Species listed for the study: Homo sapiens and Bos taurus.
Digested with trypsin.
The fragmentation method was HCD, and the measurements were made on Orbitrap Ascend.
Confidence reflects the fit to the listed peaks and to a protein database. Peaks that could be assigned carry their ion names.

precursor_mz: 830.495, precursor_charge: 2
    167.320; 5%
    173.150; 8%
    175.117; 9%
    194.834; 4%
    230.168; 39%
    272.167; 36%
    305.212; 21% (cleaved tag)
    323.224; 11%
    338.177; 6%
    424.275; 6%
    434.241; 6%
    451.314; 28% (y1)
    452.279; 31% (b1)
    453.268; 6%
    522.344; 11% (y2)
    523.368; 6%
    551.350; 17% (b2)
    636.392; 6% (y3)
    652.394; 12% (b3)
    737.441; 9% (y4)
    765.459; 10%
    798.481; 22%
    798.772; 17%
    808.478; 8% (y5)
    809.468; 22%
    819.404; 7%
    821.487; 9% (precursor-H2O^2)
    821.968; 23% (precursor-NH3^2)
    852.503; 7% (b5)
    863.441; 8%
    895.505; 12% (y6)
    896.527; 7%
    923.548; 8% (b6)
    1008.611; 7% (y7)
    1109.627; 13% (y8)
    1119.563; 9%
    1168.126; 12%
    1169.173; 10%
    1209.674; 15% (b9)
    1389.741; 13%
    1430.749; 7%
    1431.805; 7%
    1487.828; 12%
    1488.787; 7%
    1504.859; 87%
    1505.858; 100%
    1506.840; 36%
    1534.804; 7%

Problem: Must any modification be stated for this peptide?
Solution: Yes. Modification entry: a TMTpro tag on the N-terminus and a TMTpro tag on K10.

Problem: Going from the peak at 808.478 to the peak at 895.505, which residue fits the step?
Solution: The step is 87.027; serine (S) has residue mass 87.032 and matches it.

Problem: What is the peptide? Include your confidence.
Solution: (tmtpro)-FVTLSATNAK(tmtpro) [99%]

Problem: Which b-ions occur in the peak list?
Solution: b1, b2, b3, b5, b6 and b9.